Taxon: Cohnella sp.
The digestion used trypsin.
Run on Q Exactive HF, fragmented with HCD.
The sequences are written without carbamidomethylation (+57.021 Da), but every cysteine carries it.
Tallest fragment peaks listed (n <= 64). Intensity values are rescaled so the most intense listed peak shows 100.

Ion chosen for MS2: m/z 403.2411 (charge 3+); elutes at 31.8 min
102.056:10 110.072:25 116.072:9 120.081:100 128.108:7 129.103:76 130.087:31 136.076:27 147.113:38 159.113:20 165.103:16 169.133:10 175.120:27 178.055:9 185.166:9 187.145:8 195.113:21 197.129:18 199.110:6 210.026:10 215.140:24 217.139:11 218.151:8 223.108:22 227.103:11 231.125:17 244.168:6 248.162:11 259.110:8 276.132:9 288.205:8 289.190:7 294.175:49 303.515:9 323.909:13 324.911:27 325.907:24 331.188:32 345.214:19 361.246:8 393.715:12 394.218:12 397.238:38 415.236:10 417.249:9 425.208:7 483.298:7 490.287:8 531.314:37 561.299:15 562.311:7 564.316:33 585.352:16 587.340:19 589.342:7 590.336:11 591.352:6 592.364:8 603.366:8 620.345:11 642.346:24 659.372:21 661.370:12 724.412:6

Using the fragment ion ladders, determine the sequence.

The 3+ precursor at m/z 403.2411 corresponds to a neutral mass of 1206.701 Da.

We read the y series from the C-terminus, starting from water plus a proton (19.018):
y1 147.113: +128.095 = K
y2 248.162: +101.049 = T
y3 361.246: +113.084 = L/I
y4 490.287: +129.041 = E
y5 587.340: +97.053 = P
y6 724.412: +137.072 = H
Final y -> MH+: 483.30 = a stretch that the mass alone does not identify

Combined: (483.30 Da)HPELTK. These steps give only the mass of each gap. Mass does not tell L from I, so L stands for either.

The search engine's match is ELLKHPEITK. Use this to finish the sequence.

- ELLK: calculated 483.306, observed 483.30
Total: 1206.697 Da calculated, 1206.701 Da from the precursor.

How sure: 99%
Peak annotations: a1 at 102.056 | Imm-H at 110.072 | y2-NH3++ at 116.072 | y1-H2O at 129.103 | y1-NH3 at 130.087 | y1 at 147.113 | a2 at 215.140 | y2 at 248.162 | y5++ at 294.175 | y3 at 361.246 | prec-H2O+++ at 397.238 | b7-H2O++ at 415.236 | y8++ at 483.298 | y4 at 490.287 | y9-NH3++ at 531.314 | y5 at 587.340 | b5-H2O at 603.366 | y6 at 724.412